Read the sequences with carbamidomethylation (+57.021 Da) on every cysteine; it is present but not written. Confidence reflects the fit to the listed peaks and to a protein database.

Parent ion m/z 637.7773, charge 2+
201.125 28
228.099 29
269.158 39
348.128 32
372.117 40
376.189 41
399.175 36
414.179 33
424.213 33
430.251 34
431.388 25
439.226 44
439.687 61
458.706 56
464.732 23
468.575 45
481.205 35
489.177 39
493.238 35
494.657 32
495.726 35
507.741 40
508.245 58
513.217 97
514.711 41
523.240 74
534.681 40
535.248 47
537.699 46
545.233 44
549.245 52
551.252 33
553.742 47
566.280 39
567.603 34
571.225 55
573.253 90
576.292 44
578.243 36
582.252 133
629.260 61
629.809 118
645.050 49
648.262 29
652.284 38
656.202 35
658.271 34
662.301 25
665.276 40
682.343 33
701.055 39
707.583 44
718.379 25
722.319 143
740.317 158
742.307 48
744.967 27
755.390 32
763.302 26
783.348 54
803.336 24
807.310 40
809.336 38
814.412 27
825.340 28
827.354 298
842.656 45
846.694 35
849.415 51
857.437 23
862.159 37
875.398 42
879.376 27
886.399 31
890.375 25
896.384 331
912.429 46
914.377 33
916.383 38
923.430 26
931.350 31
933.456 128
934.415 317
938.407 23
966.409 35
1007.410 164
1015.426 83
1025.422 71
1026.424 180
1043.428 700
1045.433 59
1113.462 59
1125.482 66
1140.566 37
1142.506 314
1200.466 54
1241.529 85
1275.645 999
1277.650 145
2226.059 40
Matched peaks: b5 (582.252); b7 (740.317); b8 (827.354); b8^2 (414.179); b9 (914.377); b10 (1043.428); b11 (1142.506); b7-H2O (722.319); b8-H2O (809.336); b9-H2O (896.384); b10-H2O (1025.422); b10-H2O^2 (513.217); a10 (1015.426); p-NH3^2 (629.260)
Peptide call: SHELDSASSEVN (almost certain)
Monoisotopic mass: 1273.5422 Da
From protein: Osteopontin (SPP1, P10451)
Residues: 303-314
Stretches of unproven order: S1-D5, S6-A7

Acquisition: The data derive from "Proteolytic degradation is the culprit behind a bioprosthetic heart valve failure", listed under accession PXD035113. The biological source of the sample is Homo sapiens. The digest was prepared with trypsin. The spectra were recorded on maXis.